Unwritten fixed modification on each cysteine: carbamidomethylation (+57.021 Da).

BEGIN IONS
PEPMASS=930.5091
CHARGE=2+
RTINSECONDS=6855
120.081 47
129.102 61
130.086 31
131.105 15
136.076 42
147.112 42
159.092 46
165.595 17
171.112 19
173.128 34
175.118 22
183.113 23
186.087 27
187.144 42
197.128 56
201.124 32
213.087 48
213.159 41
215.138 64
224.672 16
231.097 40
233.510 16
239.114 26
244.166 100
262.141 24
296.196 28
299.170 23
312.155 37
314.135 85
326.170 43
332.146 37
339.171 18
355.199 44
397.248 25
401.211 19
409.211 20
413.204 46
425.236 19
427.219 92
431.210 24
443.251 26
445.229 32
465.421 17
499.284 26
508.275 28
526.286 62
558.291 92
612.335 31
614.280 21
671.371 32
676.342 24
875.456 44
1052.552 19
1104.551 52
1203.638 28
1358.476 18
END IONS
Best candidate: LTETVIVTQGFIGQEPK 0.99
Modifications: none
Molecular formula: C84H138N20O27
Intensity explained: 70%
Backbone bonds with an ion: 9 of 16
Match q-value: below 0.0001
Taxon: Proteus mirabilis
Order not fixed by the main ion series: L1-T2, E3-T4, V5-I6, T8-Q9, G10-F11, G13-E15
Ions assigned: {"y2": 244.166, "b4-18": 427.219, "y5": 558.291, "int(TET-18)": 314.135, "b2": 215.138, "b5-18": 526.286, "y1-18": 129.102, "b2-18": 197.128, "y10": 1104.551, "int(TE-18)": 213.087, "imm F": 120.081, "y3-18": 355.199, "y8": 875.456, "b3-18": 326.170, "a2": 187.144, "y1": 147.112, "int(VI)": 213.159, "int(TE)": 231.097, "int(TET)": 332.146, "int(TV-28)": 173.128, "b4": 445.229, "int(TV)": 201.124, "y6": 671.371, "y1-17": 130.086, "y11": 1203.638, "int(QG)": 186.087, "int(ETVI)": 443.251, "int(TETV)": 431.210, "int(IGQ)": 299.170, "int(TV-18)": 183.113, "int(IG)": 171.112}

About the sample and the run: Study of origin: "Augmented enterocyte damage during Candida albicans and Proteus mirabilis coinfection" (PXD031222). Organisms in this study: Candida albicans and Proteus mirabilis HI4320. Sample conditions: strain: HI4320; medium: KBM cell culture medium; treatment: none (unconditioned medium); time: 5 h. Cleaved with trypsin. Acquisition was done on Q Exactive HF.